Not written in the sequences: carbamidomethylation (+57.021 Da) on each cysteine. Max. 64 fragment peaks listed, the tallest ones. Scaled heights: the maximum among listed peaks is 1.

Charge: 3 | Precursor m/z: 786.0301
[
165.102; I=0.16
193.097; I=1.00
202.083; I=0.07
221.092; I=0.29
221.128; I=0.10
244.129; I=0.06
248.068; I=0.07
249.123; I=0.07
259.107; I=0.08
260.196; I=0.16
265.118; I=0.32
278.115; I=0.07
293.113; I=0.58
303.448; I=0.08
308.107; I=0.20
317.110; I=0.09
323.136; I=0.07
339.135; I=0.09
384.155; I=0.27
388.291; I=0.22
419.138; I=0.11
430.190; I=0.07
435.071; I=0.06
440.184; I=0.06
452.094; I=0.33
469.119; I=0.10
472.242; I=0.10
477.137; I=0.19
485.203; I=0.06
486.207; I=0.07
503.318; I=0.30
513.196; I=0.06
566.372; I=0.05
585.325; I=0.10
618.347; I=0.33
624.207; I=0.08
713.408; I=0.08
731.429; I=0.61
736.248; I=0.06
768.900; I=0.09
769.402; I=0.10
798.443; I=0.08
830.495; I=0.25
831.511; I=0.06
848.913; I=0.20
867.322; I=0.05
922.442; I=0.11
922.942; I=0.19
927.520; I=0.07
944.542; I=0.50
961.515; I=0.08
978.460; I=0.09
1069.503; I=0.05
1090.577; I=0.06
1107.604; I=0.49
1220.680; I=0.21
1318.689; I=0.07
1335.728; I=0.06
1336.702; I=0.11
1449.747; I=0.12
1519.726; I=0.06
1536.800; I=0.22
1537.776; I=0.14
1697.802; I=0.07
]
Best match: GYYEFCSNDLYNVLDDKLK
Match confidence: 99%
PTMs: only the fixed ones; Elemental formula: C106H154N24O35S; Mass error: -1.9 ppm; Order not shown by the fragments: G1-Y2, L18-K19
Explained peaks: {"y2": 260.20, "y3": 388.29, "y4": 503.32, "y5": 618.35, "y6": 731.43, "y7": 830.50, "y8": 944.54, "y9": 1107.60, "y10": 1220.68, "y11": 1335.73, "y12": 1449.75, "y13": 1536.80, "y13++": 768.90, "y14++": 848.91, "y15++": 922.44, "b2": 221.09, "b3": 384.16, "b4": 513.20, "y6-H2O": 713.41, "y8-NH3": 927.52, "y9-NH3": 1090.58, "y11-NH3": 1318.69, "y16-NH3++": 978.46, "a2": 193.10, "a4": 485.20, "internal-SN": 202.08, "internal-DK": 244.13, "internal-CS": 248.07, "internal-YE-CO": 265.12, "internal-YN": 278.12, "internal-YE": 293.11, "internal-FC": 308.11, "internal-SND": 317.11, "internal-SNDL": 430.19, "internal-YEF": 440.18, "internal-LDDK": 472.24, "internal-CSND": 477.14, "y13++ isotope": 769.40, "y7 isotope": 831.51, "y15++ isotope": 922.94}

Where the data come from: Organism: Plasmodium berghei anka. The study seeks kinetochore and spindle assembly checkpoint proteins in apicomplexan parasites, which lack most canonical kinetochore components. Tagged candidate proteins in Plasmodium berghei were immunoprecipitated and their interacting partners identified by LC-MS/MS, leading to nine new apicomplexan kinetochore proteins. The sample: strain: ANKA; extract: immunoprecipitation (on-bead digest). Mass spectrometer used: Q Exactive HF.